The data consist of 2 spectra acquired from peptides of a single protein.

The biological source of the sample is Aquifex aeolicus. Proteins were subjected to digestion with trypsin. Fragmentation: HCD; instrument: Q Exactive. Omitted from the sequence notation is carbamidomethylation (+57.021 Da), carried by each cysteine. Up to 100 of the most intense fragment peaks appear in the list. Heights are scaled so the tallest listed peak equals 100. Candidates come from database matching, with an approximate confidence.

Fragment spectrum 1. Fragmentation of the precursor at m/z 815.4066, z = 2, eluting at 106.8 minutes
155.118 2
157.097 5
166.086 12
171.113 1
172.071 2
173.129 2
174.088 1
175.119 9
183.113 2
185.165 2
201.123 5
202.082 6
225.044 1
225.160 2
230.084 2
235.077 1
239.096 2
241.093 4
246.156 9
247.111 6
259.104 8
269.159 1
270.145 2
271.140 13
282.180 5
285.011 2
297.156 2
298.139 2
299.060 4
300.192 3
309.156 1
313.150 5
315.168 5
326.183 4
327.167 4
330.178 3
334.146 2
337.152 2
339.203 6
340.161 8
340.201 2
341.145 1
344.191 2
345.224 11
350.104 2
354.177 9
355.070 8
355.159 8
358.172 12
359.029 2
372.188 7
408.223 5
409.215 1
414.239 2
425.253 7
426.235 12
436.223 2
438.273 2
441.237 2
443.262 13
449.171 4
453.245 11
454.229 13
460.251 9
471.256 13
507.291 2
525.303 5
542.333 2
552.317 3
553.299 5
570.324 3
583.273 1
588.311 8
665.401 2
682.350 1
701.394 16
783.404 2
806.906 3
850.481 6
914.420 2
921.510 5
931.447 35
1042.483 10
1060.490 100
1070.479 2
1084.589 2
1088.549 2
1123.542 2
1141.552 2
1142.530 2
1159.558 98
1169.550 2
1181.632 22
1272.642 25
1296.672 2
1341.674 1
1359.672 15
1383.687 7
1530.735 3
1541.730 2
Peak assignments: y1 +R at 175.119, y2 +A at 246.156, y3 +V at 345.224, y4 +D at 460.251, y5 +Q at 588.311, y6 +L at 701.394, y8 +DD at 931.447, y9 +E at 1060.490, y10 +V at 1159.558, y11 +L at 1272.642, y12 +S at 1359.672, y14 +GN at 1530.735, b2 +VG at 157.097, b3 +N at 271.140, b4 +S at 358.172, b5 +L at 471.256, b6 +V at 570.324, y8-NH3 at 914.420, y9-H2O at 1042.483, y10-H2O at 1141.552, y10-NH3 at 1142.530, y12-H2O at 1341.674, b4-H2O at 340.161, b4-NH3 at 341.145, b5-H2O at 453.245, b5-NH3 at 454.229, b6-H2O at 552.317, b6-NH3 at 553.299, a4 at 330.178, a5 at 443.262, a6 at 542.333, internal VA at 171.113, internal GN at 172.071, internal SL-CO at 173.129, internal NS-CO at 174.088, internal SL-H2O at 183.113, internal SL at 201.123, internal NS at 202.082, internal GNS-H2O at 241.093, internal GNS at 259.104, internal SLV-H2O at 282.180, internal NSL-H2O at 297.156, internal SLV at 300.192, internal NSL at 315.168, internal GNSL at 372.188
First choice: VGNSLVEDDLQDVAR
Conf.: high
Probably co-isolated: VM[Oxidation]SDPYAGQLTYIR (2+), giving b2 at 247.111, b3 at 334.146, b4 at 449.171, y5 at 665.401, y7 at 850.481, y8 at 921.510, y10 at 1181.632, y12 at 1383.687

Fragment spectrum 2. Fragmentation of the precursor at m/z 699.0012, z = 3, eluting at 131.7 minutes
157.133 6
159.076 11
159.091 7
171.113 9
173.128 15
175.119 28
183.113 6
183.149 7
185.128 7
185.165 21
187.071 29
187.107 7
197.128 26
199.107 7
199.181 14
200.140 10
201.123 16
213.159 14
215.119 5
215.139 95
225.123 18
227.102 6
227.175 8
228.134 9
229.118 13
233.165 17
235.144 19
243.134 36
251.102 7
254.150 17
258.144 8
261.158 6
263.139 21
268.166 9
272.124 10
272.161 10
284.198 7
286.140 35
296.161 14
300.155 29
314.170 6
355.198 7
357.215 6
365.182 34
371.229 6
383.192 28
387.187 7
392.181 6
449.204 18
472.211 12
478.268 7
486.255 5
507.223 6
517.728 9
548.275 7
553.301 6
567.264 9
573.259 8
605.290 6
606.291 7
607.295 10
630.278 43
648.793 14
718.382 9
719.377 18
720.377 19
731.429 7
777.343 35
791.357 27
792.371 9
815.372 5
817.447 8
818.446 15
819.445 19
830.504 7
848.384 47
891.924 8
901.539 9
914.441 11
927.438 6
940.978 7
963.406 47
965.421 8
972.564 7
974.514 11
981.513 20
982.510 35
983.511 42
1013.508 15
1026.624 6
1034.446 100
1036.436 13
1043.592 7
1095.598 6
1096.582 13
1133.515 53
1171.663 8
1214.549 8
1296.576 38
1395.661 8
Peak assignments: y1 +R at 175.119, y3 +CH at 472.211, y4 +T at 573.259, y5 +G at 630.278, y6 +F at 777.343, y7 +A at 848.384, y8 +D at 963.406, y9 +A at 1034.446, y9^2+ at 517.728, y10 +V at 1133.515, y10^2+ at 567.264, y11 +Y at 1296.576, y11^2+ at 648.793, y12 +V at 1395.661, y14^2+ +GE at 791.357, b2 +EL at 243.134, b3 +A at 314.170, b2-H2O at 225.123, b3-H2O at 296.161, b4-H2O at 383.192, b6-H2O at 553.301, a2 at 215.139, internal LA-CO at 157.133, internal AS at 159.076, internal LG at 171.113, internal SL-CO at 173.128, internal SL-H2O at 183.113, internal LA at 185.128, internal GE at 187.071, internal SL at 201.123, internal EV at 229.118, internal VY-CO at 235.144, internal LAS-H2O at 254.150, internal SLG at 258.144, internal VY at 263.139, internal LAS at 272.161, internal GEV at 286.140, internal LGE at 300.155, internal SLGE at 387.187, internal EVY at 392.181, internal GEVY at 449.204
First choice: ELASLGEVYVADAFGTCHR
Conf.: high

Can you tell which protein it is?
Phosphoglycerate kinase (pgk, O66519).

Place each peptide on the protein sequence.
ELASLGEVYVADAFGTCHR (134-152), VGNSLVEDDLQDVAR (235-249).

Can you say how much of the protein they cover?
9%, that is 34 of 397 residues.